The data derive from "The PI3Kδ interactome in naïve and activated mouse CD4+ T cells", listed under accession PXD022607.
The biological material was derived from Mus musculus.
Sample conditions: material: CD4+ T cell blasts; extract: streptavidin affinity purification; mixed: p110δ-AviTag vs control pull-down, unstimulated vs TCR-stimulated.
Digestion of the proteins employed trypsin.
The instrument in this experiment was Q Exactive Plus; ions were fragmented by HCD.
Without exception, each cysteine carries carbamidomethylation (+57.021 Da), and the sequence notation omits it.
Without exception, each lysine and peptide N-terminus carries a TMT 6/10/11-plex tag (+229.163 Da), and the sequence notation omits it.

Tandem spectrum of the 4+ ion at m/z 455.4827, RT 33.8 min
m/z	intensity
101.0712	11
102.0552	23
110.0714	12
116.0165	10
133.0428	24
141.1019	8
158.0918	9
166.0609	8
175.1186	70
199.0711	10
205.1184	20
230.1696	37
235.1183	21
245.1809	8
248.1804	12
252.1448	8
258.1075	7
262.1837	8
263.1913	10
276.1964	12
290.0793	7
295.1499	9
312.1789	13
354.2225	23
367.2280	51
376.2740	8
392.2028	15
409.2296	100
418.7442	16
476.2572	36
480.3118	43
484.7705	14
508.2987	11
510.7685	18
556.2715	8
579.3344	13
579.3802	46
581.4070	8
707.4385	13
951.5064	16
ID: HLVQEDCEAVPHR
Assignment confidence: secure
Mods: only the fixed ones; Calculated mass: 1817.9046 Da; Explained intensity: 82%; Bonds covered: 12 of 12; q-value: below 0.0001; Source protein: Protein arginine N-methyltransferase 7 (Prmt7, Q922X9); Protein's organism: Mus musculus; Order taken from the database: none
Annotated peaks:
mz,ion
101.0712,immonium Q
102.0552,immonium E
110.0714,immonium H
133.0428,immonium C(cam)
158.0918,y1-NH3
175.1186,y1
205.1184,y3++
230.1696,intact tag
235.1183,internal PH
258.1075,internal QE
290.0793,internal CE
295.1499,y2-NH3
312.1789,y2
354.2225,b4++
367.2280,b1
392.2028,y3-NH3
409.2296,y3
418.7442,b5++
476.2572,b6++
480.3118,b2
508.2987,y4
556.2715,b7++
579.3344,y5
579.3802,b3
707.4385,b4
951.5064,b6